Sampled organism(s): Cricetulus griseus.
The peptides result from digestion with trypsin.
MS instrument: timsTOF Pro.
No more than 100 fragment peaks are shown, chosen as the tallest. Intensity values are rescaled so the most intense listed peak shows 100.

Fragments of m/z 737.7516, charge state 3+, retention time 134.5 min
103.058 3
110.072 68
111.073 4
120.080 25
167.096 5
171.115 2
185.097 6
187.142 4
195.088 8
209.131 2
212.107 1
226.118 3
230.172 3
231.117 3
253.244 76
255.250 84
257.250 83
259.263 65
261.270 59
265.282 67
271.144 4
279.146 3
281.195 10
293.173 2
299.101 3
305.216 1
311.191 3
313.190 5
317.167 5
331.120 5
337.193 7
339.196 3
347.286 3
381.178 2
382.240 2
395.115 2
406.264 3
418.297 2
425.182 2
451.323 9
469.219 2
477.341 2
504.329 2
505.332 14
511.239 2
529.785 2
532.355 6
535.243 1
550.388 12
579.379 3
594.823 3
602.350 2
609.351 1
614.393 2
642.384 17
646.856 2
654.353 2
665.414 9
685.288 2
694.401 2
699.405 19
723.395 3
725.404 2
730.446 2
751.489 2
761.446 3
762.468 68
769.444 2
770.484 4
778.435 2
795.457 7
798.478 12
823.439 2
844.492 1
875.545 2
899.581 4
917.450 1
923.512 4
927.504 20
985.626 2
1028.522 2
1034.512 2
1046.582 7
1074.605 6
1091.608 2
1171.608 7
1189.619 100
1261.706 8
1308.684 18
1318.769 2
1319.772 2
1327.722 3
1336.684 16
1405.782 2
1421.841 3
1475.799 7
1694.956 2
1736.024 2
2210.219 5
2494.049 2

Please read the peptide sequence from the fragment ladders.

The precursor appears at m/z 737.7516 with charge 3+; its neutral mass is 2210.233 Da.

y ions: C-terminus first, starting mass water plus a proton (19.018):
y1 451.323: +432.305 = K(+304.21)
y2 550.388: +99.065 = V
y3 665.414: +115.026 = D
y4 762.468: +97.054 = P
y5 875.545: +113.077 = L/I
Last y ion to MH+: 1335.70 = an unresolved gap

b series, N-terminal residue first, counted from a proton (1.007):
b1 406.264: +405.257 = T with the terminal +304.21
b2 505.332: +99.068 = V
b3 642.384: +137.052 = H
b4 699.405: +57.021 = G
b5 798.478: +99.073 = V
b6 927.504: +129.026 = E
b8 1189.619: +262.115 = a gap that fits D + F, or V + Y (order open)
b9 1336.684: +147.065 = F

From these steps alone: (+304.21)-TVHGVE[gap 262.115]FLPDVK(+304.21). Each L may be isoleucine.

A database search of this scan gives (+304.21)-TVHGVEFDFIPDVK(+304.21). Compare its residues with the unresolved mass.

The gap of 262.115 is FD, calculated 262.095.
Calculated mass 2210.223 Da; observed 2210.233 Da.

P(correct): 99%
Peak labels: 451.32 (y1+ +K(+304.21)), 550.39 (y2+ +V), 665.41 (y3+ +D), 762.47 (y4+ +P), 875.55 (y5+ +I), 406.26 (b1+ +(+304.21)-T), 505.33 (b2+ +V), 642.38 (b3+ +H), 699.41 (b4+ +G), 798.48 (b5+ +V), 927.50 (b6+ +E), 1074.61 (b7+ +F), 1189.62 (b8+ +D), 1336.68 (b9+ +F), 1171.61 (b8-H2O+), 477.34 (a2+), 614.39 (a3+), 770.48 (a5+), 1308.68 (a9+), 110.07 (Imm-H), 120.08 (Imm-F), 305.22 (whole tag)